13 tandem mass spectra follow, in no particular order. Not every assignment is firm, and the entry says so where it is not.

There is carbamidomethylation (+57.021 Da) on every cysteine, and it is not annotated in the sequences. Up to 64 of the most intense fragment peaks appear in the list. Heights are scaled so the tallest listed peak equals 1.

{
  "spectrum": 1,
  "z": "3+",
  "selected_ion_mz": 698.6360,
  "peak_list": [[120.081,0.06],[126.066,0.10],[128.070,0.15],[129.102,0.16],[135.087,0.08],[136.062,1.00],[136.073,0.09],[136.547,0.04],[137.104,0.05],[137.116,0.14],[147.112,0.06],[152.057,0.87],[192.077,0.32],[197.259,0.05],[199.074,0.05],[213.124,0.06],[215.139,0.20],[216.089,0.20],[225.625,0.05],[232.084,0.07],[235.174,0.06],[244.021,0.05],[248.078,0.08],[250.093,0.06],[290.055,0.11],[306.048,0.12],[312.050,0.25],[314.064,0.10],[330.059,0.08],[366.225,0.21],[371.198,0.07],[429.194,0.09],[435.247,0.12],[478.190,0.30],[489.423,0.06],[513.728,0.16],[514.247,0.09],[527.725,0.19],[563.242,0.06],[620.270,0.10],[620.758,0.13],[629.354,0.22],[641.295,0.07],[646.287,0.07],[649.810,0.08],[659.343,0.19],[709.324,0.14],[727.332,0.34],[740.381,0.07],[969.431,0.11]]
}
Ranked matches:
1) ADHR(+10)SS(ph)PNVANQPPS(ph)PGGK(+8) (confidence 0.80)
2) ADHR(+10)S(ph)SPNVANQPPS(ph)PGGK(+8) (confidence 0.20)
Protein's organism: Homo sapiens
Fragment assignments under the best match: 135.09 [y3++] | 137.12 [y1-H2O] | 366.23 [y4] | 435.25 [y5-H3PO4] | 478.19 [b8++] | 527.73 [b9++] | 563.24 [b10++] | 620.27 [b11++] | 629.35 [y7-H3PO4] | 709.32 [y7-H2O] | 727.33 [y7] | 969.43 [y9]

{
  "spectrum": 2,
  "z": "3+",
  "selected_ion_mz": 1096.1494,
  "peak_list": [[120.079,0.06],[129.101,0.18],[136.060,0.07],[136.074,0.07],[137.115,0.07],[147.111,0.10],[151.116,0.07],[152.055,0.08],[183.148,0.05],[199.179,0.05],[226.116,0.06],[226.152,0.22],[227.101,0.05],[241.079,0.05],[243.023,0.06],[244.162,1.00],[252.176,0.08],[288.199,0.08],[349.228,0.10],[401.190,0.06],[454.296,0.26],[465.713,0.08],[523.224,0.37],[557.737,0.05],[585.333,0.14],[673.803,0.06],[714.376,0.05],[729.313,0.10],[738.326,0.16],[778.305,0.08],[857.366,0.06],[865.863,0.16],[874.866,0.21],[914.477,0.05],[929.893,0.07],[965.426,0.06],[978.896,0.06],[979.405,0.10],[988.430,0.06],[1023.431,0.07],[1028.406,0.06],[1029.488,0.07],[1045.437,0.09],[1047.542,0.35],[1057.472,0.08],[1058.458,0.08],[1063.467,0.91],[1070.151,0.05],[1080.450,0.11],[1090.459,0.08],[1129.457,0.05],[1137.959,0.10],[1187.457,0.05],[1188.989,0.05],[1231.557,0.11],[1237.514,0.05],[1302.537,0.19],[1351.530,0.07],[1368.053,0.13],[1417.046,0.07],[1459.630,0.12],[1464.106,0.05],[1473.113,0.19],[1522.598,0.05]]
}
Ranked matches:
1) RTREEEEDSTIEAS(ph)DQVSDDTVEMPLPK (confidence 0.60)
2) RTREEEEDS(ph)TIEASDQVSDDTVEMPLPK (confidence 0.35)
Protein's organism: Homo sapiens
Fragment assignments under the best match: 129.10 [y1-H2O] | 147.11 [y1] | 226.15 [y2-H2O] | 244.16 [y2] | 401.19 [b6++] | 454.30 [y4] | 465.71 [b7++] | 523.22 [b8++] | 557.74 [b9-H2O++] | 585.33 [y5] | 673.80 [b11++] | 714.38 [y6] | 729.31 [b12-H2O++] | 738.33 [b12++] | 865.86 [b15-H3PO4++] | 914.48 [y8] | 929.89 [b16-H3PO4++] | 978.90 [b16++] | 979.41 [b16++ isotope] | 1028.41 [b17++] | 1045.44 [b8] | 1063.47 [parent-H3PO4+++] | 1080.45 [b19-H3PO4++] | 1090.46 [parent-NH3+++] | 1129.46 [b19++] | 1137.96 [b20-H3PO4++] | 1231.56 [y11] | 1302.54 [b23-H3PO4++] | 1351.53 [b23++] | 1368.05 [b24-H3PO4++] | 1417.05 [b24++] | 1473.11 [b26-H3PO4++]

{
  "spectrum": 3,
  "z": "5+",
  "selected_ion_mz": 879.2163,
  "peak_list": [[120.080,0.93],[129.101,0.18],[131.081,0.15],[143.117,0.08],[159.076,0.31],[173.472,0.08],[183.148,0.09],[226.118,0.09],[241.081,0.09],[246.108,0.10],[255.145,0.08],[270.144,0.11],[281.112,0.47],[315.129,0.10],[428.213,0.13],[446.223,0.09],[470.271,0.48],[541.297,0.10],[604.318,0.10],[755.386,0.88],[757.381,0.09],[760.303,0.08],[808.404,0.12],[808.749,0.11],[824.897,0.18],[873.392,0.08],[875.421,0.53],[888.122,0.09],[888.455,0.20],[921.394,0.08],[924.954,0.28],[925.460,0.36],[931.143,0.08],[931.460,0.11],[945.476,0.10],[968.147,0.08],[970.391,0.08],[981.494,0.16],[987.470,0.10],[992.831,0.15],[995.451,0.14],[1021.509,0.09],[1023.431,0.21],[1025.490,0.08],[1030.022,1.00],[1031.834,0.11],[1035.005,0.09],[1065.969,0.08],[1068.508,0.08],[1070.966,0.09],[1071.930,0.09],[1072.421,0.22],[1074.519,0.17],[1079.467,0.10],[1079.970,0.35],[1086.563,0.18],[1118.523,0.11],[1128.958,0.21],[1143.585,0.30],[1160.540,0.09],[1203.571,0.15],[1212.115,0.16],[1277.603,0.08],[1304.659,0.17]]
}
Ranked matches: unassigned

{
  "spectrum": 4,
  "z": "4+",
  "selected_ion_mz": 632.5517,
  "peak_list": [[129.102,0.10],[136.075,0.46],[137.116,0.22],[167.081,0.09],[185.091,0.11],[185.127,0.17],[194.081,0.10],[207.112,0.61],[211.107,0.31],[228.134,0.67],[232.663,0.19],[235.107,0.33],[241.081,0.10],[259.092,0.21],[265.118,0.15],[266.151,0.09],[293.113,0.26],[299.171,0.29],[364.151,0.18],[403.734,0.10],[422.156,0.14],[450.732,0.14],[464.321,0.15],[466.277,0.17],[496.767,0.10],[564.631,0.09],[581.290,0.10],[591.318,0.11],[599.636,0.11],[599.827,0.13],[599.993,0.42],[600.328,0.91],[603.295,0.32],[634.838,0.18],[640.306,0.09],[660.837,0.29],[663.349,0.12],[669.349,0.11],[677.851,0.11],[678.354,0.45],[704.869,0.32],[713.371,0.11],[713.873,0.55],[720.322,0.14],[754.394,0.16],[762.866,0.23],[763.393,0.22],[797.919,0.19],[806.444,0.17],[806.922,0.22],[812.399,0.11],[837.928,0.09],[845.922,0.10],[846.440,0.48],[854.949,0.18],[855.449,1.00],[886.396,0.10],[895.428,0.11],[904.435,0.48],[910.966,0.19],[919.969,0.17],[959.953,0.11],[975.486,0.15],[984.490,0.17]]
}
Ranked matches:
1) VQAYEEPSVASS(ph)PNGK(+8)ESDLR(+10)R(+10) (confidence 0.95)
Protein's organism: Homo sapiens
Order not shown by the fragments: V1-Q2, Y4-E6, P7-S8, A10-S12, P13-G15, K16-D19, L20-R21
Fragment assignments: 136.08 [imm(Y)] | 167.08 [internal-PS-H2O] | 185.09 [internal-PS] | 185.13 [y1] | 207.11 [internal-AY-CO] | 211.11 [b2-NH3] | 228.13 [b2] | 232.66 [y3++] | 235.11 [internal-AY] | 241.08 [internal-EE-H2O] | 259.09 [internal-EE] | 265.12 [internal-YE-CO] | 293.11 [internal-YE] | 299.17 [b3] | 364.15 [internal-AYE] | 422.16 [internal-YEE] | 464.32 [y3] | 466.28 [y7++] | 591.32 [y10-H2O++] | 600.33 [y10++] | 603.30 [y16+++] | 634.84 [y11-H3PO4++] | 678.35 [y12-H3PO4++] | 713.87 [y13-H3PO4++] | 720.32 [b6] | 762.87 [y13++] | 806.92 [y15-H3PO4++] | 812.40 [y14++] | 855.45 [y16-H3PO4++] | 886.40 [b8-H2O] | 895.43 [y16-H2O++] | 919.97 [y17-H3PO4++] | 959.95 [y17-H2O++] | 984.49 [y18-H3PO4++]

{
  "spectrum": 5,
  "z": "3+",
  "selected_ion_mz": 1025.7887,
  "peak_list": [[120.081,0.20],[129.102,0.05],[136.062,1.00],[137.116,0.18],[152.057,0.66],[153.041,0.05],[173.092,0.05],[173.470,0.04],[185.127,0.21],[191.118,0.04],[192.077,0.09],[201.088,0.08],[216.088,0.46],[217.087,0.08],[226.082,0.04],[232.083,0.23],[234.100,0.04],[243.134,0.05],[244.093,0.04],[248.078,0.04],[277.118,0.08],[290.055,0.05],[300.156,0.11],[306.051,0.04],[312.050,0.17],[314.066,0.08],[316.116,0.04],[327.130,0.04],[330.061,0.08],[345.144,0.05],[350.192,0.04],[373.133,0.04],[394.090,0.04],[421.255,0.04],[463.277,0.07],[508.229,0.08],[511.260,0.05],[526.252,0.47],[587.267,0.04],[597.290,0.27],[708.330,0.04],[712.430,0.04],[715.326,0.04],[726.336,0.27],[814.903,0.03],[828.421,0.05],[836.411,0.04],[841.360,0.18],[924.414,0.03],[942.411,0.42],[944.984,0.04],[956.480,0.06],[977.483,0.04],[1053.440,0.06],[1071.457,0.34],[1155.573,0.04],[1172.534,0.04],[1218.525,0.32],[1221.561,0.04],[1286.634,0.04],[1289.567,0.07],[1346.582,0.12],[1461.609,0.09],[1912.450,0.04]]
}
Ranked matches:
1) IK(+8)GSS(ph)PGIQDTLEAEDGAFETDEAPEDR(+10) (confidence 0.75)
2) IK(+8)GS(ph)SPGIQDTLEAEDGAFETDEAPEDR(+10) (confidence 0.20)
Protein's organism: Homo sapiens
Fragment assignments under the best match: 120.08 [imm(F)] | 173.09 [internal-EA-CO] | 185.13 [y1] | 201.09 [internal-EA] | 217.09 [internal-DT] | 243.13 [internal-LE] | 244.09 [internal-QD] | 277.12 [internal-FE] | 300.16 [y2] | 316.12 [internal-AED] | 327.13 [internal-QDT-H2O] | 345.14 [internal-QDT] | 373.13 [internal-AEDG] | 463.28 [b5-H3PO4] | 511.26 [internal-PGIQD] | 526.25 [y4] | 597.29 [y5] | 708.33 [y6-H2O] | 715.33 [b7] | 726.34 [y6] | 828.42 [b8] | 841.36 [y7] | 924.41 [y8-H2O] | 942.41 [y8] | 956.48 [b9] | 1053.44 [y9-H2O] | 1071.46 [y9] | 1172.53 [b11] | 1218.53 [y10] | 1289.57 [y11] | 1346.58 [y12] | 1461.61 [y13]

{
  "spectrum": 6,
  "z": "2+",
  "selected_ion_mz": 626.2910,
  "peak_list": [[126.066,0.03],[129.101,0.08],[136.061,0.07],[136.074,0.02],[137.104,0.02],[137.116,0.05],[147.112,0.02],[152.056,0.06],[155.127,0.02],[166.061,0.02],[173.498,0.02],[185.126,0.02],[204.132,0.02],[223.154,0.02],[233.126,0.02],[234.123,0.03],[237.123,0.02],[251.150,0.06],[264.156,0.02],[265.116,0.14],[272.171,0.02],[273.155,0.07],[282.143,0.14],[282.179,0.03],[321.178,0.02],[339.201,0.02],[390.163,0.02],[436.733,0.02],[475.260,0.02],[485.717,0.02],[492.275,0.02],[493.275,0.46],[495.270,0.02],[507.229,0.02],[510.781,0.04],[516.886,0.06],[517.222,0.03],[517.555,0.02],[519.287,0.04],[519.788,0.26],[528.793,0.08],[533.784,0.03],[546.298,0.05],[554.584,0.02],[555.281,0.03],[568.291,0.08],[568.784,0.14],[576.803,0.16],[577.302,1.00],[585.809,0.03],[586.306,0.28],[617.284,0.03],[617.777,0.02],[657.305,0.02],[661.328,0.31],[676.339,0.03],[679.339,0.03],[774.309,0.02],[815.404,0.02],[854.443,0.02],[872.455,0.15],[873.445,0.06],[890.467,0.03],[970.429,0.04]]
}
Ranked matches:
1) DR(+10)PVGGS(ph)PGGPR(+10) (confidence 0.99)
Protein's organism: Homo sapiens
Order not shown by the fragments: P3-V4, G5-S7, P8-G9
Fragment assignments: 185.13 [y1] | 265.12 [b2-NH3] | 282.14 [b2] | 282.18 [y2] | 339.20 [y3] | 493.28 [y5] | 519.79 [y11-H3PO4++] | 568.78 [y11++] | 577.30 [parent-H3PO4++] | 617.28 [parent-H2O++] | 617.78 [parent-NH3++] | 661.33 [b7-H3PO4] | 676.34 [y8-H3PO4] | 774.31 [y8] | 815.40 [b9-H3PO4]

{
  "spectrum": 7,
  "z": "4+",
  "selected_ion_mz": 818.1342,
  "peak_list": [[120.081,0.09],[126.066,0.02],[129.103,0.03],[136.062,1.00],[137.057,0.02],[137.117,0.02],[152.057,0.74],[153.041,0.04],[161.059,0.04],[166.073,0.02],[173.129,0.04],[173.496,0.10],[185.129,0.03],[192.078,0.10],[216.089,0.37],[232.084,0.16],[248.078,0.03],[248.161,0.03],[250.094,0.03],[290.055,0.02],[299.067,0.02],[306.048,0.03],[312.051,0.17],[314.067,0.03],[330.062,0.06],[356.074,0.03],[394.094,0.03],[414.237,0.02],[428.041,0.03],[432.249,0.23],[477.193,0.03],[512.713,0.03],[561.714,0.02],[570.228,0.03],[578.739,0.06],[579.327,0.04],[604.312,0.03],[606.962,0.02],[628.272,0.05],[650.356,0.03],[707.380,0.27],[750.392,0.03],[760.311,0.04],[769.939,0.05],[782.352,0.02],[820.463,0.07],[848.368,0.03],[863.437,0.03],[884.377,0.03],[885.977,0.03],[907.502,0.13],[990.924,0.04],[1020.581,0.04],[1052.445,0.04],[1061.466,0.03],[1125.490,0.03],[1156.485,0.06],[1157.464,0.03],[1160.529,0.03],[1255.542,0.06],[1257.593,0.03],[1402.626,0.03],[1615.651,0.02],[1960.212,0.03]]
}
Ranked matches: no peptide assigned

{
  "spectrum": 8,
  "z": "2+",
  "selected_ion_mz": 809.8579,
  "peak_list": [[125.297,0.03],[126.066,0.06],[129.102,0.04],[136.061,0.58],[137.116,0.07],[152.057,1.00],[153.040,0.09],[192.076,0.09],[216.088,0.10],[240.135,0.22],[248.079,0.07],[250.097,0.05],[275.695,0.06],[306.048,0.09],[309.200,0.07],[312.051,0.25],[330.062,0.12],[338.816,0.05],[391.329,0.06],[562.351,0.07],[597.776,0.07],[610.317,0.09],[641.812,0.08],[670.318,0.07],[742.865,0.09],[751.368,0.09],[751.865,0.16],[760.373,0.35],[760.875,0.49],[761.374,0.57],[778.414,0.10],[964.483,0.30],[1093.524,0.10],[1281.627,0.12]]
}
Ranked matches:
1) S(ph)LGSTEGESESR(+10)PGK(+8) (confidence 0.95)
Protein's organism: Homo sapiens
Order not shown by the fragments: S1-G3, G7-E8, S9-E10, S11-R12, P13-K15
Fragment assignments: 137.12 [y1-H2O] | 240.14 [b3-H3PO4] | 309.20 [y3] | 562.35 [y5] | 597.78 [y11++] | 760.88 [parent-H3PO4++] | 761.37 [y7-NH3] | 778.41 [y7] | 964.48 [y9] | 1093.52 [y10] | 1281.63 [y12]

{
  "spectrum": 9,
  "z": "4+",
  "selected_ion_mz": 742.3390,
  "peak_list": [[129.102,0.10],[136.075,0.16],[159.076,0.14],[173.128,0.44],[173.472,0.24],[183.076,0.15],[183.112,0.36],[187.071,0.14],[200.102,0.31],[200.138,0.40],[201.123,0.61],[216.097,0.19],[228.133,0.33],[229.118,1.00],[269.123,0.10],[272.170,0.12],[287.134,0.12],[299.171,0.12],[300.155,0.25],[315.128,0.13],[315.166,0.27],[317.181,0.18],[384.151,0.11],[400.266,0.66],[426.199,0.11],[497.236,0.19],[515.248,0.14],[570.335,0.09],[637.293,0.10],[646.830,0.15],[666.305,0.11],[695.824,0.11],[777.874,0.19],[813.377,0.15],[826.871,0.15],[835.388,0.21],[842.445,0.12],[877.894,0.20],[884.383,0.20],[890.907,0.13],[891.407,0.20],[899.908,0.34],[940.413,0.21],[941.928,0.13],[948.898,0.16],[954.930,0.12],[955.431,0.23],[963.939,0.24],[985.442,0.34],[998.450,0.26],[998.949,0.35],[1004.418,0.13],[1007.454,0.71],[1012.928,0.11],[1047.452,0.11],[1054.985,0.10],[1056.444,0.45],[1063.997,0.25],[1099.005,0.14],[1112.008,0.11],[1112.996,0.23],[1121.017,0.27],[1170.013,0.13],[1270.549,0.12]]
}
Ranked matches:
1) LDAQSLNLSQEDFDRYMSGQTS(ph)PRK (confidence 0.95)
Protein's organism: Homo sapiens
Order not shown by the fragments: L1-D2, Q4-S5, F13-D14, R15-M17, S18-S22, P23-K25
Fragment assignments: 129.10 [y1-H2O] | 136.08 [imm(Y)] | 159.08 [internal-DA-CO] | 187.07 [internal-DA] | 200.10 [internal-AQ] | 200.14 [internal-LN-CO] | 201.12 [a2] | 216.10 [internal-QS] | 228.13 [internal-LN] | 229.12 [b2] | 269.12 [internal-AQS-H2O] | 287.13 [internal-AQS] | 300.16 [b3] | 315.13 [internal-DAQ] | 315.17 [internal-SLN] | 400.27 [y3] | 497.24 [b5-H2O] | 515.25 [b5] | 570.34 [y5-H3PO4] | 646.83 [y11-H3PO4++] | 695.82 [y11++] | 777.87 [y13-H3PO4++] | 826.87 [y13++] | 835.39 [y7-H2O] | 842.45 [y8-H3PO4] | 884.38 [y14++] | 899.91 [y15-H3PO4++] | 940.41 [y8] | 948.90 [y15++] | 963.94 [y16-H3PO4++] | 1004.42 [y16-NH3++] | 1007.45 [y17-H3PO4++] | 1012.93 [y16++] | 1047.45 [y17-H2O++] | 1056.44 [y17++] | 1064.00 [y18-H3PO4++] | 1113.00 [y18++] | 1121.02 [y19-H3PO4++] | 1170.01 [y19++]

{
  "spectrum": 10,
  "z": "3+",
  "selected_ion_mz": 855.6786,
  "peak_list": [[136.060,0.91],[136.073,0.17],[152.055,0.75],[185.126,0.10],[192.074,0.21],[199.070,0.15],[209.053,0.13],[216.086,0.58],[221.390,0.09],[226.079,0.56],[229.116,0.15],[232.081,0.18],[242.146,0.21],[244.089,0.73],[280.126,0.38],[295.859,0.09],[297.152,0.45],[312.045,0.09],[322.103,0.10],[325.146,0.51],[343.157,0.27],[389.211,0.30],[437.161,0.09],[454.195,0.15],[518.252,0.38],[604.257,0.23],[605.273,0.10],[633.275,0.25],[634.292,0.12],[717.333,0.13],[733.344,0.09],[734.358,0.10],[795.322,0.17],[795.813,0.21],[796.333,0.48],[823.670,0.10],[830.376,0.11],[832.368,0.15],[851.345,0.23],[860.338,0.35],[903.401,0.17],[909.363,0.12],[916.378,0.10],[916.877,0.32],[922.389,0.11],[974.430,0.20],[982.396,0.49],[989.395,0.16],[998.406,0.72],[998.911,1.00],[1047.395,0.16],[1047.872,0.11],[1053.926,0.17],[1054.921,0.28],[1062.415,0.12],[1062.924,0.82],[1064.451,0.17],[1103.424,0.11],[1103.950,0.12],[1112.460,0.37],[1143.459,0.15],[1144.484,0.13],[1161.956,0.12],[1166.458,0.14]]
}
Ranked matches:
1) ENVEYIER(+10)EES(ph)DGEYDEFGR(+10) (confidence 0.99)
Protein's organism: Homo sapiens
Order not shown by the fragments: E1-N2, Y5-D12, G13-E14
Fragment assignments: 136.07 [imm(Y)] | 185.13 [y1] | 226.08 [b2-H2O] | 229.12 [internal-VE] | 242.15 [y2] | 244.09 [b2] | 325.15 [b3-H2O] | 343.16 [b3] | 389.21 [y3] | 454.20 [b4-H2O] | 518.25 [y4] | 633.28 [y5] | 795.81 [y13-H3PO4++] | 796.33 [y6] | 860.34 [b7-NH3] | 916.88 [y15-H3PO4++] | 982.40 [y8] | 998.41 [y16-H3PO4++] | 998.91 [y16-H3PO4++ isotope] | 1047.40 [y16++] | 1062.92 [y17-H3PO4++] | 1103.42 [y17-NH3++] | 1112.46 [y18-H3PO4++] | 1166.46 [y10-H3PO4]

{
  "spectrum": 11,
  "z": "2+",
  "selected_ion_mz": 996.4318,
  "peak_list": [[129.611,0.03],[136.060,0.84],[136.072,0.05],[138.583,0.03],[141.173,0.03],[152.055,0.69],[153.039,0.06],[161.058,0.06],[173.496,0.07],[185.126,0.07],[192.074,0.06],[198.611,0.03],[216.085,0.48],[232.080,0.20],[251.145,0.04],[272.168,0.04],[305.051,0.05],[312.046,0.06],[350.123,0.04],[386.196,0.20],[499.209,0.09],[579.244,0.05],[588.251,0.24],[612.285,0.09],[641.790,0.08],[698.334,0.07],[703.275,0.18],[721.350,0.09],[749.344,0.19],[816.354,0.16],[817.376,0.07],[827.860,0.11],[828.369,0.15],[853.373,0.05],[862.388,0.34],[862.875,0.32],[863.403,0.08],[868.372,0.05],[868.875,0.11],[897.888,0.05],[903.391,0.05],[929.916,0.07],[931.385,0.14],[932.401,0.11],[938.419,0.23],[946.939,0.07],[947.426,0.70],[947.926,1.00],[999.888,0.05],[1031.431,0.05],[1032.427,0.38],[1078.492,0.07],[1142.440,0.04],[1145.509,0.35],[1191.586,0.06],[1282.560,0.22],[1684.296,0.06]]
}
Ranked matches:
1) VAS(ph)GSDLHLTDIDSDSNR(+10) (confidence 0.80)
2) VASGS(ph)DLHLTDIDSDSNR(+10) (confidence 0.15)
Protein's organism: Homo sapiens
Fragment assignments under the best match: 185.13 [y1] | 251.15 [internal-LH] | 386.20 [y3] | 499.21 [b6-H3PO4] | 588.25 [y5] | 612.29 [b7-H3PO4] | 641.79 [y11++] | 698.33 [y12++] | 703.28 [y6] | 749.34 [b8-H3PO4] | 816.35 [y7] | 827.86 [y15++] | 828.37 [y15++ isotope] | 862.39 [y16-H3PO4++] | 897.89 [y17-H3PO4++] | 931.39 [y8] | 932.40 [y8 isotope] | 947.43 [parent-H3PO4++] | 947.93 [parent-H3PO4++ isotope] | 1032.43 [y9] | 1078.49 [b11-H3PO4] | 1145.51 [y10] | 1191.59 [b12-H3PO4] | 1282.56 [y11]

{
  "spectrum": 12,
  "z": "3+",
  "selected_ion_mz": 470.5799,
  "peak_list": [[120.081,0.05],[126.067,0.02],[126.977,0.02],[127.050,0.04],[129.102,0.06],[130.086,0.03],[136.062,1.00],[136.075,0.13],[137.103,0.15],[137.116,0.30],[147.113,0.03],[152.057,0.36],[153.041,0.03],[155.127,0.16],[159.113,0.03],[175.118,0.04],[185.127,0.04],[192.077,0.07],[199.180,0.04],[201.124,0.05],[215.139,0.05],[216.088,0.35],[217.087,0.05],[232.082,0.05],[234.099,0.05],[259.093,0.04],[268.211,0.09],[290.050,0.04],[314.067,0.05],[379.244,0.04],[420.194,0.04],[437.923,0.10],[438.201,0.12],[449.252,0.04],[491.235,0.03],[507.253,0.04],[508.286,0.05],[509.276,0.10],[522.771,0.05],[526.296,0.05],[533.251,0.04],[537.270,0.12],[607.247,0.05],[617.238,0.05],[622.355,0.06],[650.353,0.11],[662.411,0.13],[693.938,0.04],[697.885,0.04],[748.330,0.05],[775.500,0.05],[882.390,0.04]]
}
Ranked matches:
1) R(+10)DS(ph)SVIK(+8)EEIK(+8) (confidence 0.60)
2) R(+10)DSS(ph)VIK(+8)EEIK(+8) (confidence 0.40)
Protein's organism: Homo sapiens
Fragment assignments under the best match: 137.12 [y1-H2O] | 155.13 [y1] | 268.21 [y2] | 379.24 [y3-H2O] | 437.92 [parent-H3PO4+++] | 438.20 [b4-H3PO4] | 507.25 [b8++] | 508.29 [y4-H2O] | 509.28 [y4-NH3] | 522.77 [b9-H3PO4++] | 526.30 [y4] | 537.27 [b5-H3PO4] | 617.24 [b5-H2O] | 650.35 [b6-H3PO4] | 662.41 [y5] | 748.33 [b6] | 775.50 [y6]

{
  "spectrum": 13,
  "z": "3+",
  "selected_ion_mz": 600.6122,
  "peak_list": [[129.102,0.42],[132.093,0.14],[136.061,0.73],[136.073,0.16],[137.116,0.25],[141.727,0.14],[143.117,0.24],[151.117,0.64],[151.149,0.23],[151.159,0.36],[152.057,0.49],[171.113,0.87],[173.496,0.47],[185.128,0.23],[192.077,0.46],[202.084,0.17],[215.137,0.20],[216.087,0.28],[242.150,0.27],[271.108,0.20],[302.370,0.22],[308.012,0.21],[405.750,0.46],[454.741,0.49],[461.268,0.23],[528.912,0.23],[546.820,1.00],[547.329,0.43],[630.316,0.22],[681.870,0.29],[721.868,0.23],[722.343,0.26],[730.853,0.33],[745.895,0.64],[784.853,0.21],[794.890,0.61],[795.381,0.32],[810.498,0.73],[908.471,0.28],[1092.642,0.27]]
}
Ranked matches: not identified

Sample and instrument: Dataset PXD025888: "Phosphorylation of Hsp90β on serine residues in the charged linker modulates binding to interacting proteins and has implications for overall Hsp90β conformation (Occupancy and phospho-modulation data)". The biological source of the sample is Homo sapiens. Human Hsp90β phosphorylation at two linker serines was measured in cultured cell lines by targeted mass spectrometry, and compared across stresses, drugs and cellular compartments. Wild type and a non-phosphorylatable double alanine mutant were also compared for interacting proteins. Acquisition was done on Orbitrap Fusion.